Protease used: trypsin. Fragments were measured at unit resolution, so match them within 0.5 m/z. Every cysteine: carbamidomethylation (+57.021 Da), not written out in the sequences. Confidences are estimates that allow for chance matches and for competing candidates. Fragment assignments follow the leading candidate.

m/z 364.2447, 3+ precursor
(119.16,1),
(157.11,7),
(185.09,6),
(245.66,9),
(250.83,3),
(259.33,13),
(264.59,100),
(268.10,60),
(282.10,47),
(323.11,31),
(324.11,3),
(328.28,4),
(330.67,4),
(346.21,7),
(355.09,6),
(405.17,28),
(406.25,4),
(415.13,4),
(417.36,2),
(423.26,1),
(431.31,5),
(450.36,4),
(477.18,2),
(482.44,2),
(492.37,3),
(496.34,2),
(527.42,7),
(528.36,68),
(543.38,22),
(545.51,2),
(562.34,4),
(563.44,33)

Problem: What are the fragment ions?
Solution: 431.31: y3; 528.36: y4; 264.59: y4^2; 496.34: y8^2; 450.36: b4; 563.44: b5; 282.10: b5^2; 330.67: b6^2

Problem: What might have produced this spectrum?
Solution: VK[Label:13C(6)15N(2)]TLLPLYK[Label:13C(6)15N(2)] 95%

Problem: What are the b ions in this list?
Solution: b4, b5 and b6.

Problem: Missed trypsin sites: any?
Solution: Count: 0.

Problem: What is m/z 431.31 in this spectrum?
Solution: m/z 431.31 is y3: the last 3 residues (LYK), charge 1+.

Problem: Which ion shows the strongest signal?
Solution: At m/z 264.59 the ion is y4^2, which denotes the last 4 residues (PLYK), charge 2+.